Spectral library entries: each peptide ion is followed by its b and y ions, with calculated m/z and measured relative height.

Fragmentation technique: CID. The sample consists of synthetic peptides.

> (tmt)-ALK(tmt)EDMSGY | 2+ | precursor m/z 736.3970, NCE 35
301.207 3 b1
414.291 2 b2
450.800 7 b4^2+
508.313 100 b5^2+
573.833 12 b6^2+
617.349 15 b7^2+
645.860 16 b8^2+
771.549 1 b3
1015.619 2 b5
1058.503 4 y7
1171.587 5 y8

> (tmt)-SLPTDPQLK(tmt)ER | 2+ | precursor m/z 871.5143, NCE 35
317.202 5 b1
430.286 11 b2
500.311 12 y6^2+
656.875 3 y9^2+
713.417 2 y10^2+
743.414 91 b5
784.458 2 b10^2+
999.615 100 y6
1312.742 14 y9
1425.826 2 y10
1567.910 2 b10

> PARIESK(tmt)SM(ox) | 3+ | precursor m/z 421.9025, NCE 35
166.053 16 y1
253.085 7 y2
284.166 4 b5^2+
325.198 2 b3
327.682 1 b6^2+
349.191 2 y4^2+
413.713 4 y5^2+
470.255 1 y6^2+
506.311 38 b7^2+
548.305 13 y7^2+
549.827 100 b8^2+
567.325 3 b5
583.824 26 y8^2+
654.357 1 b6
697.375 1 y4

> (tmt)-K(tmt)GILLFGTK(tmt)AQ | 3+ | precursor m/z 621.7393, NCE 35
294.218 4 b1^2+
322.728 15 b2^2+
379.270 72 b3^2+
435.812 96 b4^2+
440.758 6 y6^2+
492.355 100 b5^2+
497.300 3 y7^2+
553.842 1 y8^2+
565.889 49 b6^2+
575.371 18 y3
587.428 14 b1
594.399 25 b7^2+
610.384 4 y9^2+
644.450 11 b2
676.419 15 y4
733.441 77 y5
757.534 8 b3
823.552 14 b9^2+
859.071 18 b10^2+
870.618 11 b4
880.509 54 y6
983.702 13 b5
993.593 21 y7
1106.677 13 y8
1130.770 6 b6
1187.792 1 b7
1276.783 3 y10

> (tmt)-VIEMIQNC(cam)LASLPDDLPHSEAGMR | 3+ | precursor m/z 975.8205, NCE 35
329.239 1 b1
363.181 2 y3
394.179 2 y7^2+
434.218 2 y4
442.323 8 b2
499.248 4 y9^2+
563.261 6 y5
571.365 9 b3
614.275 2 y11^2+
650.293 9 y6
662.801 30 y12^2+
702.406 16 b4
719.343 10 y13^2+
762.859 8 y14^2+
787.352 6 y7
798.378 8 y15^2+
815.490 32 b5
854.920 4 y16^2+
884.404 38 y8
934.935 10 y17^2+
943.548 50 b6
991.957 4 y18^2+
997.488 8 y9
1055.986 7 y19^2+
1057.591 32 b7
1112.515 7 y10
1138.584 9 b18^2+
1178.048 22 y21^2+
1182.100 3 b19^2+
1217.622 11 b8
1227.542 8 y11
1242.569 4 y22^2+
1246.622 7 b20^2+
1282.140 7 b21^2+
1299.111 4 y23^2+
1310.651 2 b22^2+
1324.595 100 y12
1330.706 7 b9
1376.171 11 b23^2+
1401.743 8 b10
1437.679 7 y13
1488.775 5 b11
1524.711 10 y14
1595.748 4 y15
1601.859 4 b12
1708.832 1 y16
1813.939 2 b14
1928.966 2 b15

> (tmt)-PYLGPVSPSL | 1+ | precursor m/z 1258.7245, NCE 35
490.286 21 b2
599.340 3 y6
603.370 39 b3
656.361 3 y7
660.392 38 b4
757.445 5 b5
769.445 3 y8
856.513 45 b6
943.545 100 b7
1040.598 2 b8
1127.630 34 b9

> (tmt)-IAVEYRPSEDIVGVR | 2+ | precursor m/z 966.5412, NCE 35
343.254 8 b1
414.291 6 b2
430.277 4 y4
513.360 15 b3
543.361 69 y5
642.402 29 b4
645.844 12 y11^2+
658.388 17 y6
695.364 10 b10^2+
710.365 2 y12^2+
751.906 4 b11^2+
759.899 2 y13^2+
787.431 8 y7
795.418 4 y14^2+
801.440 38 b12^2+
805.466 8 b5
829.951 12 b13^2+
874.463 6 y8
879.485 25 b14^2+
971.516 10 y9
1127.617 4 y10
1274.694 17 b9
1290.680 19 y11
1389.721 100 b10
1419.723 2 y12
1502.805 4 b11
1589.828 2 y14
1601.874 4 b12
1658.895 4 b13
1757.964 17 b14

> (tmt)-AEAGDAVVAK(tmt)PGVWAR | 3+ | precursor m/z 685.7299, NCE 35
246.156 1 y2
301.207 10 b1
343.193 2 y6^2+
430.250 22 b2
432.235 8 y3
501.287 10 b3
521.822 12 y7^2+
531.304 4 y4
557.340 36 y8^2+
558.308 5 b4
588.325 5 y5
606.874 42 y9^2+
656.409 14 y10^2+
673.335 100 b5
691.927 52 y11^2+
734.432 2 b11^2+
744.373 35 b6
749.441 7 y12^2+
762.943 8 b12^2+
777.951 14 y13^2+
812.477 23 b13^2+
813.470 23 y14^2+
843.441 38 b7
877.991 26 y15^2+
905.517 14 b14^2+
941.035 42 b15^2+
942.509 33 b8
1013.547 14 b9
1042.636 14 y7
1113.673 18 y8
1212.741 16 y9
1311.810 1 y10
1370.804 2 b10
1382.847 1 y11

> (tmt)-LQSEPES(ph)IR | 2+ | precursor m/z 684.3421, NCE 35
288.203 100 y2
341.152 2 y5^2+
343.254 34 b1
405.673 2 y6^2+
449.189 4 y7^2+
455.201 19 y3
471.313 37 b2
513.219 5 y8^2+
558.345 47 b3
584.244 68 y4
687.387 57 b4
810.339 5 y6
897.371 10 y7
913.483 37 b6
1025.430 6 y8
1080.481 4 b7
1193.565 10 b8

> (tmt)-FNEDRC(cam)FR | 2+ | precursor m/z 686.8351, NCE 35
322.187 1 y2
377.239 2 b1
446.230 2 b5^2+
482.218 18 y3
491.282 5 b2
498.719 12 y7^2+
526.245 2 b6^2+
599.779 24 b7^2+
620.324 21 b3
638.319 96 y4
735.351 100 b4
753.346 8 y5
882.389 1 y6
891.452 4 b5
996.432 1 y7
1198.551 10 b7